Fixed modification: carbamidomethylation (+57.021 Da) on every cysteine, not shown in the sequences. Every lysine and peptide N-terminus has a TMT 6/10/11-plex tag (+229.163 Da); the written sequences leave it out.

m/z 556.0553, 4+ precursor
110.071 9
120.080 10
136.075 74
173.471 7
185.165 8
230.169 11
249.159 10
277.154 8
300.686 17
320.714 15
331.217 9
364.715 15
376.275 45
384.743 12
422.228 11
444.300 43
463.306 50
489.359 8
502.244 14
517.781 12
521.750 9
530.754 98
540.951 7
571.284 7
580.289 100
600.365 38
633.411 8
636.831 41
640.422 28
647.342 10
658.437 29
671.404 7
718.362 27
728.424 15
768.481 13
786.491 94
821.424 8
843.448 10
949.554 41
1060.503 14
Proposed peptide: TILTQYLVGCDGAHSK
Match confidence: very high
Modified residues: only the fixed ones | Formula: C92[13C]8H163N23[15N]2O29S | Theoretical neutral mass: 2220.1978 Da | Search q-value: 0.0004 | Species: Chaetomium thermophilum | Measured neutral mass: 2220.192 Da | Residues whose order the peaks leave open: L3-T4
Fragment annotation: 580.29 [y(9)^2+]; 530.75 [y(8)^2+]; 786.49 [b(5)]; 136.08 [imm Y]; 463.31 [y(2)]; 376.28 [y(1)]; 444.30 [b(2)]; 949.55 [b(6)]; 636.83 [y(10)^2+]; 600.37 [y(3)]; 658.44 [b(4)]; 640.42 [b(4)-H2O]; 718.36 [y(11)^2+]; 300.69 [y(3)^2+]; 364.72 [y(5)^2+]; 728.42 [y(5)]; 502.24 [y(7)^2+]; 1060.50 [y(8)]; 768.48 [b(5)-H2O]; 422.23 [y(6)^2+]; 230.17 [tag ion]; 249.16 [int. YL-CO]; 843.45 [y(6)]; 331.22 [b(1)]; 521.75 [y(8)-H2O^2+]; 110.07 [imm H]; 277.15 [int. YL]; 571.28 [y(9)-H2O^2+]; 671.40 [y(4)]

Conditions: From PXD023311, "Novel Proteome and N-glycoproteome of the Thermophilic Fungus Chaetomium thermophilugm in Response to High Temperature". Source species: Thermochaetoides thermophila. Recorded for this sample: strain: CGMCC 3.17990; material: mycelium; medium: CCM medium; time: 3 days growth; temperature: 30, 50 and 55 °C mixed in one TMT set; fraction: 2. Digestion enzyme: trypsin. Tandem mass spectra were obtained on Q Exactive Plus by means of HCD fragmentation.